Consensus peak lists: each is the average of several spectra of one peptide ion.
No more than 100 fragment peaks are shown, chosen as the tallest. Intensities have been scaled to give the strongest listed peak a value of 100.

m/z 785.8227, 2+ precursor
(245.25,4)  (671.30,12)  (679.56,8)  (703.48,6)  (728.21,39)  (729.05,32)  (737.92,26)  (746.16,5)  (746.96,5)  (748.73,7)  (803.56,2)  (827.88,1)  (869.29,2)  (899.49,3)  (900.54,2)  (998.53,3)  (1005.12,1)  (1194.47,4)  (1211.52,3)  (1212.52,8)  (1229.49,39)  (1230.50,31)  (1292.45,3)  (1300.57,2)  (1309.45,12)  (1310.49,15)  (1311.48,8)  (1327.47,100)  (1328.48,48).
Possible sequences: {"DRS[Phospho]ENSVENTDPK": "leaning", "DRSENS[Phospho]VENTDPK": "doubtful"}
These differ only in where the modification sits.
What each peak is for the leading candidate:
ion	m/z
b(6)-H3PO4	671.30
y(12)-H3PO4 2+	679.56
y(6)	703.48
y(12) 2+	728.21
b(8)-H3PO4	899.49
b(8)-H3PO4 13C	900.54
b(10)-H2O	1194.47
b(10)	1212.52
b(11)-H3PO4	1229.49
b(11)-H3PO4 13C	1230.50
b(11)-H2O	1309.45
b(11)-NH3	1310.49
b(11)-NH3 13C	1311.48
b(11)	1327.47
b(11) 13C	1328.48

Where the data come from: The material is from Plasmodium falciparum. How were the ions fragmented? By CID. Fragment m/z values are accurate only to about 0.5.